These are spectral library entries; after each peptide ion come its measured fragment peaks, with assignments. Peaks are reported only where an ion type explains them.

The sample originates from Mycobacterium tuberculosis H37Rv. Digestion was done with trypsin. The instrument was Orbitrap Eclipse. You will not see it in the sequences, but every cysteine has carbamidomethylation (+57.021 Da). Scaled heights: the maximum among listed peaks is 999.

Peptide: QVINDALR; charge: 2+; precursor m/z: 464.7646
158.092 = 169 y1-NH3
175.119 = 748 y1
200.139 = 307 a2
210.123 = 168 b2-H2O
228.135 = 106 b2
288.203 = 98 y2
359.241 = 477 y3
455.758 = 461 precursor-H2O(2+)
474.268 = 262 y4
571.285 = 196 y5-NH3
588.312 = 863 y5
684.373 = 108 y6-NH3
701.394 = 999 y6
800.462 = 91 y7
P(correct): 99%

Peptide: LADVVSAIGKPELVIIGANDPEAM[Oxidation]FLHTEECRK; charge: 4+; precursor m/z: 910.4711
110.071 = 133 immonium H
120.081 = 230 immonium F
129.102 = 352 y1-H2O
157.133 = 244 a2
185.128 = 272 b2
286.140 = 165 ADV internal
298.141 = 202 PEA internal
300.156 = 966 b3
340.187 = 437 PEL internal
358.135 = 149 GAND internal
371.230 = 640 a4
385.208 = 113 ADVV internal
399.225 = 397 b4
439.255 = 381 PELV internal
445.176 = 119 PEAM[Oxidation] internal
463.246 = 329 y3
470.301 = 129 a5
471.220 = 194 y7-H2O(2+)
498.295 = 199 b5
552.343 = 239 PELVI internal
592.288 = 144 y4
638.376 = 231 b13-H2O(2+)
656.365 = 260 b7
721.328 = 156 y5
769.459 = 119 b8
800.385 = 771 y13-CH4SO(2+)
822.380 = 572 y6
832.382 = 999 y13(2+)
959.435 = 769 y7
978.949 = 261 y17-CH4SO(2+)
1010.940 = 223 y17(2+)
1011.450 = 311 y17(2+) isotope
1055.500 = 122 y8-NH3
1072.527 = 283 y8
1180.658 = 120 b12
1219.590 = 291 y9
1293.745 = 219 b13
1392.800 = 251 b14
P(correct): 99%